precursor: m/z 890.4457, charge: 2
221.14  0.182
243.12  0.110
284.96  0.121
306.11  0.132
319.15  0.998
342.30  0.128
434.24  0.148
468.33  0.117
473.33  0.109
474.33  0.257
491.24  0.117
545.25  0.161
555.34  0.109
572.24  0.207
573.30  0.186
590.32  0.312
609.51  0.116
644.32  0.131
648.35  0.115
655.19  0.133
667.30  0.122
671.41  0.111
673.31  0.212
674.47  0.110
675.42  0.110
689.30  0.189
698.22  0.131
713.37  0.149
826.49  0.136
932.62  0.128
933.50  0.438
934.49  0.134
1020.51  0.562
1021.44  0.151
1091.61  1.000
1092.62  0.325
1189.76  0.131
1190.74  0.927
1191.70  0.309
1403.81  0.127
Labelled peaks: 1091.61 [y11], 319.15 [y3], 1190.74 [y12], 1020.51 [y10], 933.50 [y9], 1092.62 [y11 isotope], 590.32 [b6], 1191.70 [y12 isotope], 474.33 [b5-NH3], 572.24 [b6-H2O], 689.30 [b7], 221.14 [a2], 1021.44 [y10 isotope], 434.24 [y4], 934.49 [y9 isotope], 306.11 [b3], 1403.81 [y14], 491.24 [b5], 648.35 [y6], 671.41 [b7-H2O], 473.33 [b5-H2O]
Peptide: TFGANVVASPSTLTN[Deamidated]SGR (almost certain)
Mods: deamidation on N15; Formula: C75H122N22O28; Theoretical neutral mass: 1778.8799 Da; Precursor mass error: -1.7 ppm; Bonds covered: 10 of 17; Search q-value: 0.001; Taxon: Ruminiclostridium cellulolyticum; Neutral mass: 1778.877 Da; Residues whose order the peaks leave open: T1-G3, P10-T12, L13-T14, S16-R18

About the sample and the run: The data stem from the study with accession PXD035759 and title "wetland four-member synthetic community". Conditions of this sample: organism: Ruminiclostridium cellulolyticum + Desulfovibrio vulgaris + Methanospirillum hungatei + Methanosaeta concilii; strain: H10 + Hildenborough + JF-1 + GP6; material: cells (quad-culture cell pellet); medium: modified VM medium with 10 g/L cellulose. Protease: trypsin. Recorded with HCD fragmentation (instrument: LTQ Orbitrap Elite). Fragment masses are of low resolution, good to about 0.5 m/z.